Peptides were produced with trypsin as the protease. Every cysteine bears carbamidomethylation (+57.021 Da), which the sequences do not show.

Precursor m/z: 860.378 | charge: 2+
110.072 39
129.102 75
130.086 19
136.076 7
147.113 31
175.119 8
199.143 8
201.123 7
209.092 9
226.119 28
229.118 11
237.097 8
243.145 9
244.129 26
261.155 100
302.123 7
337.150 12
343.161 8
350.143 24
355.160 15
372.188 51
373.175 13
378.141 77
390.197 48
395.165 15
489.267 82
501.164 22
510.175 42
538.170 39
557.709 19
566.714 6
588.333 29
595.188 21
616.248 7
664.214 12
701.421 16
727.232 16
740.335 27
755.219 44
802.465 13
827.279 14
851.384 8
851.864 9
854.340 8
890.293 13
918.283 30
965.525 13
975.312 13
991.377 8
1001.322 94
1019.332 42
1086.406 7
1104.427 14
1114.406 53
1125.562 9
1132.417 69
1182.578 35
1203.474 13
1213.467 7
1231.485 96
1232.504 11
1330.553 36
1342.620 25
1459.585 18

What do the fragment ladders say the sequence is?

Neutral mass 1718.741 Da (precursor m/z 860.378, 2+).

y series, C-terminal residue first, counted from water plus a proton (19.018):
y1 147.113: +128.095 = K
y2 261.155: +114.042 = N
y3 390.197: +129.042 = E
y4 489.267: +99.070 = V
y5 588.333: +99.066 = V
y6 701.421: +113.088 = L/I
y7 802.465: +101.044 = T
y8 965.525: +163.060 = Y
y9 1125.562: +160.037 = C(+57.02)
y10 1182.578: +57.016 = G
y11 1342.620: +160.042 = C(+57.02)
MH+ - last y ion: 377.13 = a gap of unknown composition

The b-ion series, read from the N-terminus, with a start of 1.007 (one proton):
b ion 378.141: +377.134 = a gap of unknown composition
b ion 538.170: +160.029 = C(+57.02)
b ion 595.188: +57.018 = G
b ion 755.219: +160.031 = C(+57.02)
b ion 918.283: +163.064 = Y
b ion 1019.332: +101.049 = T
b ion 1132.417: +113.085 = L/I
b ion 1231.485: +99.068 = V
b ion 1330.553: +99.068 = V
b ion 1459.585: +129.032 = E
From the end of the b ladder to the whole peptide (MH+, less water): 242.15 = possibly K + N (order not shown)

Together the steps give {377.134}CGCYTLVVENK, with each open stretch written as its mass. L = Leu or Ile.

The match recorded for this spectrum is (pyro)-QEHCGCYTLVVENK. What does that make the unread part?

The gap of 377.134 is (pyro)-QEH, calculated 377.134.
Calculated mass 1718.739 Da; observed 1718.741 Da.

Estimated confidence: 0.99
Peak assignments: 147.113 y1 | 261.155 y2 | 390.197 y3 | 489.267 y4 | 588.333 y5 | 701.421 y6 | 802.465 y7 | 965.525 y8 | 1125.562 y9 | 1182.578 y10 | 1342.620 y11 | 740.335 y12++ | 378.141 b3 | 538.170 b4 | 595.188 b5 | 755.219 b6 | 918.283 b7 | 1019.332 b8 | 510.175 b8++ | 1132.417 b9 | 566.714 b9++ | 1231.485 b10 | 616.248 b10++ | 1330.553 b11 | 1459.585 b12 | 129.102 y1-H2O | 130.086 y1-NH3 | 243.145 y2-H2O | 244.129 y2-NH3 | 372.188 y3-H2O | 373.175 y3-NH3 | 1001.322 b8-H2O | 501.164 b8-H2O++ | 1114.406 b9-H2O | 557.709 b9-H2O++ | 1213.467 b10-H2O | 350.143 a3 | 727.232 a6 | 890.293 a7 | 1104.427 a9 | 851.864 precursor-NH3++ | 199.143 internal VV | 201.123 internal VE-CO | 229.118 internal VE | 343.161 internal VEN | 110.072 immonium H | 136.076 immonium Y